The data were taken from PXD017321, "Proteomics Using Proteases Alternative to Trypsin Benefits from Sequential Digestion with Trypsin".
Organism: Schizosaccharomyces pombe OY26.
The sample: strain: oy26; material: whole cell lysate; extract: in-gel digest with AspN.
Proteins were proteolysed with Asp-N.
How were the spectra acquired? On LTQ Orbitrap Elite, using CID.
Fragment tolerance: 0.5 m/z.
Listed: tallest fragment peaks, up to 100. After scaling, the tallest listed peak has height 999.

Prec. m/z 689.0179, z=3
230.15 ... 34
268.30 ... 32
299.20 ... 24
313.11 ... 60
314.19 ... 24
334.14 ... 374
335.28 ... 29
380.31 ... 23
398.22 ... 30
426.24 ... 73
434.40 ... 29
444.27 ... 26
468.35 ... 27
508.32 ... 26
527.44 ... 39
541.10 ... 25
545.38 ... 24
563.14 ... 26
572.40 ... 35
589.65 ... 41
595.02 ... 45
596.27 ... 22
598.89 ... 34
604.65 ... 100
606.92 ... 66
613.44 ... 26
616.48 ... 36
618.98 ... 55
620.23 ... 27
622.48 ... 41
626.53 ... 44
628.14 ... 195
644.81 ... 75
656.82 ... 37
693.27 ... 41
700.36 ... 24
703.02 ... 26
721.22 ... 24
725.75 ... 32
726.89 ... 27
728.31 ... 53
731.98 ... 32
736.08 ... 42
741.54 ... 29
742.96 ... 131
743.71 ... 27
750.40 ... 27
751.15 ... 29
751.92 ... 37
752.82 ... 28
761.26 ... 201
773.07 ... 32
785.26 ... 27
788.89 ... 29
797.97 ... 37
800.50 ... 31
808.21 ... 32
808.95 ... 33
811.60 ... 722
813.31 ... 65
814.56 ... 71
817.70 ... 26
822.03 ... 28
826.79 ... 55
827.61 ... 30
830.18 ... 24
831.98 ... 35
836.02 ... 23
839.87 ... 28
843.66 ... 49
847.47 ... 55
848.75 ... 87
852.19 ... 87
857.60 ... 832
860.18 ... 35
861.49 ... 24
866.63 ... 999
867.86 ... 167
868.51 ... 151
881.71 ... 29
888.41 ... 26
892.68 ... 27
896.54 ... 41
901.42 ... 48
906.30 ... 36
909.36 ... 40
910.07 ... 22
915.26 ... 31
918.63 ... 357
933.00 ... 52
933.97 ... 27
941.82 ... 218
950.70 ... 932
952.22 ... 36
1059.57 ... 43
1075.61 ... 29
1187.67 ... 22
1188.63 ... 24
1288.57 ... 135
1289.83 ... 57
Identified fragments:
- 334.14: y3+
- 596.27: y5+
- 761.26: y14++
- 811.60: y15++
- 918.63: y17++
- 230.15: b2+
- 444.27: b4+
- 866.63: b16++
- 950.70: b18++
- 857.60: b16-H2O++
- 628.14: b18-H2O+++
- 604.65: b17-H2O+++ or b17-NH3+++
- 941.82: b18-H2O++ or b18-NH3++
Top hit: DNTITGAFVIKGHDYVPAF 99%
PTMs: none; Chemical formula: C96H141N23O28; Cleavages seen: 6 of 18; Protein: Elongation factor 1-gamma (tef3, P40921); Residues: 344-362; Organism: Schizosaccharomyces pombe; Precursor neutral mass: 2064.032 Da; Residues the ladder does not order: D1-N2, T3-I4, G6-D14, Y15-V16, P17-A18